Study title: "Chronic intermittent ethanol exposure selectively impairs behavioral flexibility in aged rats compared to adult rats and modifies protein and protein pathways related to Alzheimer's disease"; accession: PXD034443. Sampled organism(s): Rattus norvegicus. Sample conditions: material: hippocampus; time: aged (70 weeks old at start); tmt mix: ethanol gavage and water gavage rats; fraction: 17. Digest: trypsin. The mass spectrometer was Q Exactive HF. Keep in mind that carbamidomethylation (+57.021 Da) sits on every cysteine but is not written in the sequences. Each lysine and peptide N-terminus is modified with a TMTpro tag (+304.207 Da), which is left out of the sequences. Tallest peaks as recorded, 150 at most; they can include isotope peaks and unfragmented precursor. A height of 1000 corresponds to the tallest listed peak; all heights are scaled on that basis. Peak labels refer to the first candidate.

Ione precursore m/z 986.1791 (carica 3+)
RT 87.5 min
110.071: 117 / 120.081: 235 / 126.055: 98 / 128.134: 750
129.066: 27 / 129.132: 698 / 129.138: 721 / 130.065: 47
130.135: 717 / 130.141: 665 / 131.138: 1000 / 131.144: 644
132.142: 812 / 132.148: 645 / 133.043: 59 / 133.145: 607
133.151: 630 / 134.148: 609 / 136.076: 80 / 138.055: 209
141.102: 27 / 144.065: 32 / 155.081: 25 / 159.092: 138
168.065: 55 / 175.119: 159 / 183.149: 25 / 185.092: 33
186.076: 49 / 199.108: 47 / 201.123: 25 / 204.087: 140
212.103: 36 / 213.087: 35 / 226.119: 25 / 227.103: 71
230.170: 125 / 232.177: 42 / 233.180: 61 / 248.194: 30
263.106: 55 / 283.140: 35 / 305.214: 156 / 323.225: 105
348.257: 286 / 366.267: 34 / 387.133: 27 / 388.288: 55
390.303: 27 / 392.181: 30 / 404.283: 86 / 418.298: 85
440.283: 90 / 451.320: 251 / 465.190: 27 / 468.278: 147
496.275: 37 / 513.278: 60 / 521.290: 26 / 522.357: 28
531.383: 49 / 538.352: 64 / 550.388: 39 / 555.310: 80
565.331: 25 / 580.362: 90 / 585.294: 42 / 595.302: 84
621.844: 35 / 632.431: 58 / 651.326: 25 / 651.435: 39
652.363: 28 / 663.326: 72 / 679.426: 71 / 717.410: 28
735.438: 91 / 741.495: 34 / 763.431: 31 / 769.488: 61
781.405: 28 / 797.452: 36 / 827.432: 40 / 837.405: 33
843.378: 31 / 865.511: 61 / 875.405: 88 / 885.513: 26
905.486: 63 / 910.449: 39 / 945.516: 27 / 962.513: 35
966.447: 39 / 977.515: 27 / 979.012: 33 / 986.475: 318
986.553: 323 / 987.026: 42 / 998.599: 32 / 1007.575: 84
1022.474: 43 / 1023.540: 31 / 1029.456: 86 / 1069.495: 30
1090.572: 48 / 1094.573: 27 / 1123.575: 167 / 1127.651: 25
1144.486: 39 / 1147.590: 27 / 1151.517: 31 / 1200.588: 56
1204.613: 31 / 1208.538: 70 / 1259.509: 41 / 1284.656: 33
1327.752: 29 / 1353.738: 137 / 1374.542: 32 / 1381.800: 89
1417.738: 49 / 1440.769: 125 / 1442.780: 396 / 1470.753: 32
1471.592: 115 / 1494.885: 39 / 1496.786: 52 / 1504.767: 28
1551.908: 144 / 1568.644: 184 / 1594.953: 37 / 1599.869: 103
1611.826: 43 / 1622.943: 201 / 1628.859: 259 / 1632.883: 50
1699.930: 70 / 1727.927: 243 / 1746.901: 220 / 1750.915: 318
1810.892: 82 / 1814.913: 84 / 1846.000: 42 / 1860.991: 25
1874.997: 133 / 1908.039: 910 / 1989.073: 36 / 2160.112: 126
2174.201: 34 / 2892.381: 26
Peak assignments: y1 +K 451.320, y2 +E 580.362, y3 +V 679.426, y4 +W 865.511, b6 905.486, b7 +G 962.513, b8 +Q 1090.572, b9 +G 1147.590, b10 +G 1204.613, b11-NH3 1284.656, immonium F 120.081, immonium W 159.092, tag ion 305.214, tag reporter 128.134, tag reporter 129.132, tag reporter 129.138, tag reporter 130.135, tag reporter 130.141, tag reporter 131.138, tag reporter 131.144, tag reporter 132.142, tag reporter 132.148, tag reporter 133.145, tag reporter 133.151, tag reporter 134.148
Sequences that fit:
- DSLEGVGQGGPGAEEGSFIWVEK: 90%
PTMs: only the fixed ones
Formula: C119[13C]14H204N28[15N]4O43
Intensity explained: 49%
Backbone bonds with an ion: 9 of 22
Measured neutral mass: 2955.515 Da
Order taken from the database: D1-V6, P11-I19